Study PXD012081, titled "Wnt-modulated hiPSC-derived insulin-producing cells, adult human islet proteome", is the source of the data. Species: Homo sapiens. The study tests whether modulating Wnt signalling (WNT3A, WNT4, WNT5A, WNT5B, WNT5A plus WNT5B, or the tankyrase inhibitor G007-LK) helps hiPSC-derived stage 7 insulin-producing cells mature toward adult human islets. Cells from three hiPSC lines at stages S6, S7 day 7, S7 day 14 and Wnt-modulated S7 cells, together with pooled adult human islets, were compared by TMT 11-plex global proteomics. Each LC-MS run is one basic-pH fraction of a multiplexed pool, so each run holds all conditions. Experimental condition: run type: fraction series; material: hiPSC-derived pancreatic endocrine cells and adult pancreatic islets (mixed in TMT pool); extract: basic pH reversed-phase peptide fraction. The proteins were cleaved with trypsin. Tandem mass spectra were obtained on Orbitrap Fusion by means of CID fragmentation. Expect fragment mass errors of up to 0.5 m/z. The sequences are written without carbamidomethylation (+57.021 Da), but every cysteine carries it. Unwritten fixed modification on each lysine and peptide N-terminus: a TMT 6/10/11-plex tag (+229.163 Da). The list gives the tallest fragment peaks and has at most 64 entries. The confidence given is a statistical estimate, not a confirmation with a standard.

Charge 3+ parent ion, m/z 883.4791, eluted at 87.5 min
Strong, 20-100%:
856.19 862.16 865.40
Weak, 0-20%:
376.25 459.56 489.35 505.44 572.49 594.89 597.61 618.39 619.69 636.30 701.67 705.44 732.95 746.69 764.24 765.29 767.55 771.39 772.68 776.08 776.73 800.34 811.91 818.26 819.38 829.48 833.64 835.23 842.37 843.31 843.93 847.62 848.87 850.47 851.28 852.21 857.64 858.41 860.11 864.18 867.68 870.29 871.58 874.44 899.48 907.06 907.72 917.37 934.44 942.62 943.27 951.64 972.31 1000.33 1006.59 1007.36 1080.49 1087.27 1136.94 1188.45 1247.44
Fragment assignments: y1 +K (376.25); y2 +I (489.35); y3 +M[Oxidation] (636.30); y4 +Q (764.24); y5 +A (835.23); y6 +V (934.44); b9++ (732.95); b13++ (942.62); b11-H2O++ (848.87)
Rank 1: NKTDYTGPESYVAQM[Oxidation]IK
Assignment confidence: 0.99
PTMs: oxidation on M15
Formula: C109[13C]12H193N24[15N]3O36S
Calculated mass: 2647.4136 Da
Precursor mass error: +0.7 ppm
Backbone bonds with an ion: 7 of 16
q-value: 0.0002
Precursor neutral mass: 2647.415 Da